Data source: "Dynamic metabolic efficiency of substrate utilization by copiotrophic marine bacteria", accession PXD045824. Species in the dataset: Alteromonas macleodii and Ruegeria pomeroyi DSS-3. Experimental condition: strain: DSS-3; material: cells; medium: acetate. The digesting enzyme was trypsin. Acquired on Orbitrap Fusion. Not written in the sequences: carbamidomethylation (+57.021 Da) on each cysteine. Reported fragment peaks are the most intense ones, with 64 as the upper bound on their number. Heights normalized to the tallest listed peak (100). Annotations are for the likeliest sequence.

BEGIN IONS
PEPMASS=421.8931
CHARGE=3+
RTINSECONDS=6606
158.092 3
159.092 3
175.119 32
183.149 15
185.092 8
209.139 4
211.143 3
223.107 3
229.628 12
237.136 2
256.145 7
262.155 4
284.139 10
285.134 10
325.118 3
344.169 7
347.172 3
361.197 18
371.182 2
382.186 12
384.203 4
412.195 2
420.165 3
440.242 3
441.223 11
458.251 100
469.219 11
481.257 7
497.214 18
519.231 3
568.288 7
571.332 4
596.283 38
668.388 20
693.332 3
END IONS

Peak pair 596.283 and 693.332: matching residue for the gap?
Difference 97.049, in line with proline (P) (residue mass 97.053).

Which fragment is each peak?
ion	m/z
y1 +R	175.119
y2 +W	361.197
y3 +P	458.251
y3++	229.628
y4 +L	571.332
y5 +P	668.388
b4	497.214
b5 +V	596.283
b6 +P	693.332
b6++	347.172
y1-NH3	158.092
y2-NH3	344.169
y3-H2O	440.242
y3-NH3	441.223
a2	185.092
a4	469.219
a5	568.288
internal-PL-CO	183.149
internal-HV-CO	209.139
internal-PL	211.143
internal-HV	237.136
internal-PW-CO	256.145
internal-PW	284.139
internal-FH	285.134
internal-PFH	382.186
internal-FHV	384.203
internal-PFHV	481.257
imm W	159.092

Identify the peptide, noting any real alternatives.
DPFHVPLPWR
Confidence: confident